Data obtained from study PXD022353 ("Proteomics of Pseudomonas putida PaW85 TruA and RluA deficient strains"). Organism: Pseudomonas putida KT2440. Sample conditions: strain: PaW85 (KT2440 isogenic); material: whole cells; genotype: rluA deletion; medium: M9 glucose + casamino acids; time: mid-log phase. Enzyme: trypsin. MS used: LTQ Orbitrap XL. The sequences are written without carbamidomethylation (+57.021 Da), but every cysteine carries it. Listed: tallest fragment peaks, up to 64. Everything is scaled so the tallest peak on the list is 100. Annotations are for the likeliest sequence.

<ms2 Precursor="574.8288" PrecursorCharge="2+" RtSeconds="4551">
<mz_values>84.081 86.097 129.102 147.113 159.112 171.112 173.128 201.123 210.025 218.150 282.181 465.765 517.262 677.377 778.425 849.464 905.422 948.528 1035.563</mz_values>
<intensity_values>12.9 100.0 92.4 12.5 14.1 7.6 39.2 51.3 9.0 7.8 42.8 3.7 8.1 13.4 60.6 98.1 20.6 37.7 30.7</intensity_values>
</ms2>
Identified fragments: 147.11 [y1], 677.38 [y6], 778.43 [y7], 849.46 [y8], 948.53 [y9], 1035.56 [y10], 201.12 [b2], 129.10 [y1-18], 465.77 [y9-18^2], 282.18 [b3-18], 173.13 [a2], 171.11 [int VA], 84.08 [imm(K-17)], 86.10 [imm(L/I)]
Rank 1: LSVATNTTTLK
P(correct): 99%
Alternative assignments: n/a
Mods: none
Chemical formula: C49H89N13O18
Calculated monoisotopic mass: 1147.6449 Da
Matched intensity: 91%
Bonds covered: 6 of 10
Taxon: Pseudomonas putida
Precursor neutral mass: 1147.643 Da
Order not shown by the fragments: N6-L10